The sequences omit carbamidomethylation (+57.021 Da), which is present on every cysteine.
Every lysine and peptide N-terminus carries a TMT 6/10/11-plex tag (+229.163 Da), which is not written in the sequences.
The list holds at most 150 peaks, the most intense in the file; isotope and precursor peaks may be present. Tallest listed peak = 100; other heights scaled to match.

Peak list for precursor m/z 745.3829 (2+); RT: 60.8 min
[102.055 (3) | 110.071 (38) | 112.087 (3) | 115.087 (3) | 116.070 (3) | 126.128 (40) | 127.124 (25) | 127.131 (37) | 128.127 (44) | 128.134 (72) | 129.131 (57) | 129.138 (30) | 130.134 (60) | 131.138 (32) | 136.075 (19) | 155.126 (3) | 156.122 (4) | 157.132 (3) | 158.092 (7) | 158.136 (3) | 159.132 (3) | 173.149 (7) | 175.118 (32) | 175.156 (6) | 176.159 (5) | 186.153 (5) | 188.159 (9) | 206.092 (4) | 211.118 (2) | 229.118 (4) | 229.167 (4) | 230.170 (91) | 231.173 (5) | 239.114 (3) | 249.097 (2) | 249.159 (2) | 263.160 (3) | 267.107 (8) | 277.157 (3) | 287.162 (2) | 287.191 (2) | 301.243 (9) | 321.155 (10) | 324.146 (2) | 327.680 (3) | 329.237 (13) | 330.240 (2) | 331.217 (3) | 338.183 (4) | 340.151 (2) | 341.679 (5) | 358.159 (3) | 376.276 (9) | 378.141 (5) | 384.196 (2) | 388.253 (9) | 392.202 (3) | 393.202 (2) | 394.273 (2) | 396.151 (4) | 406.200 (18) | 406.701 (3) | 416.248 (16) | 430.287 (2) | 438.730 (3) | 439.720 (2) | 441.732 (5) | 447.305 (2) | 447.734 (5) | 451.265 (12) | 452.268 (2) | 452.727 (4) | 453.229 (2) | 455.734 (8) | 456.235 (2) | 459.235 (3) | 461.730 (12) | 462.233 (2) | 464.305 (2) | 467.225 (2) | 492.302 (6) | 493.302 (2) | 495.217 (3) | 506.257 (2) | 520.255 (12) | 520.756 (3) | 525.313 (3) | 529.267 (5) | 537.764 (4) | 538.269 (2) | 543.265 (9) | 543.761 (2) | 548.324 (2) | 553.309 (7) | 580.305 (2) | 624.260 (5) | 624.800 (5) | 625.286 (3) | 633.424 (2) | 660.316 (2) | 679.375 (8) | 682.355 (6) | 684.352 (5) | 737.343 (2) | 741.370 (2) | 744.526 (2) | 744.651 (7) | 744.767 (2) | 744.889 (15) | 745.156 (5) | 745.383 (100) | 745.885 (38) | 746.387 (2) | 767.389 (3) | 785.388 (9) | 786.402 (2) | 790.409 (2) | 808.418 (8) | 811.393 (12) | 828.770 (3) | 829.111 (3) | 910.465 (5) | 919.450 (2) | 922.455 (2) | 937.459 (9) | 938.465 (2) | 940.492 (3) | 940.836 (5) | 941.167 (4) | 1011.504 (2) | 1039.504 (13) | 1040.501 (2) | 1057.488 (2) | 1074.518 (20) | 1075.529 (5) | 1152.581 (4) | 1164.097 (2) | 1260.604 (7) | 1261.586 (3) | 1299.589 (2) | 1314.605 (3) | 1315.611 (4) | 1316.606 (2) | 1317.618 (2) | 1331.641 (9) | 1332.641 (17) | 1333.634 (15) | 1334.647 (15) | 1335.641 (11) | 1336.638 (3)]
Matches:
  WHEEVEIYR [secure, 99%]
Mass error: -3.5 ppm | Intensity explained: 72% | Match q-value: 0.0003 | Stretches of unproven order: none
Annotation: immonium E 102.055 | immonium H 110.071 | immonium R-NH3 112.087 | tag reporter 126.128 | tag reporter 127.124 | tag reporter 127.131 | tag reporter 128.127 | tag reporter 128.134 | tag reporter 129.131 | tag reporter 129.138 | tag reporter 130.134 | tag reporter 131.138 | immonium Y 136.075 | y1-NH3 158.092 | y1 175.118 | internal-EV 229.118 | whole tag 230.170 | whole tag isotope 231.173 | internal-HE-CO 239.114 | internal-HE-H2O 249.097 | internal-HE 267.107 | y2-NH3 321.155 | y2 338.183 | internal-EEV-H2O 340.151 | internal-EEV 358.159 | internal-HEE-H2O 378.141 | a1 388.253 | internal-HEE 396.151 | b4 2+ 406.200 | b4 2+ isotope 406.701 | b1 416.248 | y3 451.265 | y3 isotope 452.268 | b5 2+ 455.734 | b5 2+ isotope 456.235 | internal-HEEV 495.217 | b6 2+ 520.255 | b6 2+ isotope 520.756 | a2 525.313 | y8 2+ 537.764 | y8 2+ isotope 538.269 | b2 553.309 | y4 580.305 | y5 679.375 | b3 682.355 | parent 2+ 745.383 | parent 2+ isotope 745.885 | parent 2+ 2nd isotope 746.387 | y6-H2O 790.409 | y6 808.418 | b4 811.393 | b5 910.465 | y7-H2O 919.450 | y7 937.459 | y7 isotope 938.465 | a6 1011.504 | b6 1039.504 | b6 isotope 1040.501 | y8-NH3 1057.488 | y8 1074.518 | y8 isotope 1075.529 | b7 1152.581

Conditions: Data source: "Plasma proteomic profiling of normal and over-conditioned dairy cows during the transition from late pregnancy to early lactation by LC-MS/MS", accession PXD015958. Species sampled: Bos taurus. The sample: strain: Holstein; material: blood plasma. The protein sample was treated with trypsin for digestion. The spectra were recorded on Q Exactive Plus.